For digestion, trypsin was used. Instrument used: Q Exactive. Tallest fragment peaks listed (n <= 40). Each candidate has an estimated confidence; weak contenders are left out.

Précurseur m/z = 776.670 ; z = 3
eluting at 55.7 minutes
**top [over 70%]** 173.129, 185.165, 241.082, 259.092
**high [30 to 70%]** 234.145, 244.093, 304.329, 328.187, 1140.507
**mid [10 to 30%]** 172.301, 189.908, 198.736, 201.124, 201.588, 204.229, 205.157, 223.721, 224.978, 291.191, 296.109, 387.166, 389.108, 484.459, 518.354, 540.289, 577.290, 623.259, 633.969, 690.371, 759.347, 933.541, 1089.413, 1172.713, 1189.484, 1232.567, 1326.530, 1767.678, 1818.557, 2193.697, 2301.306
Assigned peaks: 577.290 [y5]; 690.371 [y6 +I]; 1140.507 [y10]; 259.092 [b2 +EE]; 1089.413 [b9]; 241.082 [b2-H2O]
Potential peptides:
1. EEEEESLNEVGYDDIGGC(cam)RK - very likely, 90%
Chemical formula: C94H146N26O41S
Calculated monoisotopic mass: 2326.9859 Da
Backbone bonds with an ion: 5 of 19
Residues the ladder does not order: E3-E9, G11-D14, G16-K20